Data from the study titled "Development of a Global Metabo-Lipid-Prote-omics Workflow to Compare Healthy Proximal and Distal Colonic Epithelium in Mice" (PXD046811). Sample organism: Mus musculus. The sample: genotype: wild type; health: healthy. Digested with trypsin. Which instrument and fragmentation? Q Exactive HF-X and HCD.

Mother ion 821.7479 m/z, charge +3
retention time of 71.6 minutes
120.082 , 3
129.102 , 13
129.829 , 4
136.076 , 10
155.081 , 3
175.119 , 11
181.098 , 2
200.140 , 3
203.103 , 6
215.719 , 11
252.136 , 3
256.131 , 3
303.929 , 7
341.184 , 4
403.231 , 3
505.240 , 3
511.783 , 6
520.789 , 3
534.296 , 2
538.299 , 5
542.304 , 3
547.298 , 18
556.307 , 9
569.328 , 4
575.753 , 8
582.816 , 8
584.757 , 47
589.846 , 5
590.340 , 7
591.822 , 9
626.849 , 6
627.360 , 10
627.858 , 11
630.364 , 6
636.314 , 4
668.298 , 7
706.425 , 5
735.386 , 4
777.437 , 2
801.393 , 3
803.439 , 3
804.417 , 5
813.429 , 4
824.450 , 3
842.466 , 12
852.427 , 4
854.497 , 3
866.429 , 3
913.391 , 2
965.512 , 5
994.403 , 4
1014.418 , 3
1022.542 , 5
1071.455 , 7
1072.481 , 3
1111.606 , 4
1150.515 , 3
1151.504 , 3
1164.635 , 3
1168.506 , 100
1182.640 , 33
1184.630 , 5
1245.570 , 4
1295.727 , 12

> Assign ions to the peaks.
{"136.076": "imm Y", "155.081": "internal PG", "175.119": "y1+", "203.103": "internal TT", "256.131": "internal PGT", "341.184": "internal APTA", "505.240": "y4+", "511.783": "b10-H2O++", "520.789": "b10++", "547.298": "b11-H2O++", "556.307": "b11++", "569.328": "b5+", "575.753": "y10-H2O++", "582.816": "b12-H2O++", "584.757": "y10++", "591.822": "b12++", "668.298": "y5+", "824.450": "b8-H2O+", "842.466": "b8+", "913.391": "y7+", "1014.418": "y8+", "1022.542": "b10-H2O+", "1071.455": "y9+", "1111.606": "b11+", "1150.515": "y10-H2O+", "1164.635": "b12-H2O+", "1168.506": "y10+", "1182.640": "b12+", "1295.727": "b13+"}

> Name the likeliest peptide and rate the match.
{"KTPIETTAPTAAIPGTNMYNTDR": "confident"}

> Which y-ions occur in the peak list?
y1, y4, y5, y7, y8, y9 and y10.

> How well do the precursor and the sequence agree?
Error in ppm: +4.4 (calculated m/z 821.7443).

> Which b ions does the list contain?
b5, b8, b10, b11, b12 and b13.